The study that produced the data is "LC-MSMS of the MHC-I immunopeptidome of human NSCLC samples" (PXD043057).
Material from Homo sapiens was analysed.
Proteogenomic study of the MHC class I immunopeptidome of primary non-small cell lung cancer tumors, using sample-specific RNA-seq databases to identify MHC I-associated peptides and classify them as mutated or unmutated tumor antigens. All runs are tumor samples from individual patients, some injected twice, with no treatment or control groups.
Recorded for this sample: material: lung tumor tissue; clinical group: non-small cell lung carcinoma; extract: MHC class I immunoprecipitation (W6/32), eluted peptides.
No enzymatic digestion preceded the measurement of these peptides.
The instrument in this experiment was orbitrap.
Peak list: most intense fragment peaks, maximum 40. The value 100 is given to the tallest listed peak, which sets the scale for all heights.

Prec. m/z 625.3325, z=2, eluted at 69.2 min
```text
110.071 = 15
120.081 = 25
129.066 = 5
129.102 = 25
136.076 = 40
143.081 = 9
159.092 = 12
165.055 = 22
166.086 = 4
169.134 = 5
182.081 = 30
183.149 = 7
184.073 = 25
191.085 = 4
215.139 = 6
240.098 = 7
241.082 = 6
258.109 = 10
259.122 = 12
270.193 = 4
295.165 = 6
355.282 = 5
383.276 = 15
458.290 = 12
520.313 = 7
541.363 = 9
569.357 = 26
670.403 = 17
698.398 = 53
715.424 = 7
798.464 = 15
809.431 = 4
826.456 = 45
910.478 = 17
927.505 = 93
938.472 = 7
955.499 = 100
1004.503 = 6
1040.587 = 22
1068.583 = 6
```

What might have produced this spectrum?
RLLWEQELY (0.99)

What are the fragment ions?
182.08 is y1+; 295.17 is y2+; 270.19 is b2+; 383.28 is b3+; 569.36 is b4+; 698.40 is b5+; 826.46 is b6+; 955.50 is b7+; 1068.58 is b8+; 809.43 is b6-NH3+; 938.47 is b7-NH3+; 355.28 is a3+; 541.36 is a4+; 670.40 is a5+; 798.46 is a6+; 927.51 is a7+; 1040.59 is a8+; 240.10 is internal-EQ-H2O; 258.11 is internal-EQ; 136.08 is imm Y; 159.09 is imm W

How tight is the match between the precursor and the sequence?
theoretical_mz=625.3324; error=+0.1 ppm.

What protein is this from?
Actin nucleation-promoting factor WAS (WAS, P42768), residues 94 to 102.

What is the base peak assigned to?
Peak m/z 955.499 -> b7+: the first 7 residues (RLLWEQE), charge 1+.

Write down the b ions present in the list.
b2, b3, b4, b5, b6, b7 and b8.